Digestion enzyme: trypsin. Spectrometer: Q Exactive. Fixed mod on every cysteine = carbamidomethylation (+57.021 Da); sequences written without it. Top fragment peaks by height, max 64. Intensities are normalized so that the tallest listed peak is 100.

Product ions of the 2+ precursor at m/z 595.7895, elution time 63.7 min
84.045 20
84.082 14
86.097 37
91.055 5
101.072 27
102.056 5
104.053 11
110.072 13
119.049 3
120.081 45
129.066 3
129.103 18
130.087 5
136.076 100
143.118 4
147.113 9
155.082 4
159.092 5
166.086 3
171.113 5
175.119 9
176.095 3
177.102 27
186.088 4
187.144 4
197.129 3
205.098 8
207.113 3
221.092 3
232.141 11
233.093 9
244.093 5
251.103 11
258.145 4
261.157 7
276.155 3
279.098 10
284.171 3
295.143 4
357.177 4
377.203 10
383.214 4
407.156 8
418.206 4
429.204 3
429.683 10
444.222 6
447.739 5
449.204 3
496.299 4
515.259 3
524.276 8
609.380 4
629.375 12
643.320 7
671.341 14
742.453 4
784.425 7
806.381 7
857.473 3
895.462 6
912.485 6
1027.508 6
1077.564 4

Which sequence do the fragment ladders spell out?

The precursor, m/z 595.7895 with charge state 2+, has neutral mass 1189.564 Da.

y ladder from the C-terminus, baseline water + proton = 19.018:
y1 147.113: +128.095 = K
y2 276.155: +129.042 = E
y3 377.203: +101.048 = T
y4 524.276: +147.073 = F
y5 671.341: +147.065 = F
y6 784.425: +113.084 = L/I
y7 912.485: +128.060 = Q
y8 1027.508: +115.023 = D
Remainder from the last y ion to MH+: 163.06 = Y

Beginning at a proton (1.007), read the b ions from the N-terminus:
b2 279.098: +278.091 = a gap (could be D + Y, or F + M, or M + M(+15.99), in either order)
b3 407.156: +128.058 = Q

Answer: the peptide is YDQIFFTEK, with calculated mass 1189.566 Da. The steps do not tell L from I, so the letters chosen there are not shown by the ladders.

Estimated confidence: very high
Assigned peaks:
84.045 → imm E-18
84.082 → imm K-17
86.097 → imm L/I
101.072 → imm Q
102.056 → imm E
120.081 → imm F
129.103 → y1-18
130.087 → y1-17
136.076 → imm Y
147.113 → y1
244.093 → int(DQ)
251.103 → a2
258.145 → y2-18
276.155 → y2
279.098 → b2
295.143 → int(FF)
357.177 → int(DQI)
377.203 → y3
407.156 → b3
447.739 → y7-18^2
524.276 → y4
671.341 → y5
784.425 → y6
895.462 → y7-17
912.485 → y7
1027.508 → y8
Apparently also in the isolation window: MEDEITYVYGAAPDGR, 3+, precursor 596.27. Ions: y1 175.119, y2 232.141, y4 444.222, y5 515.259, y7 643.320, y8 806.381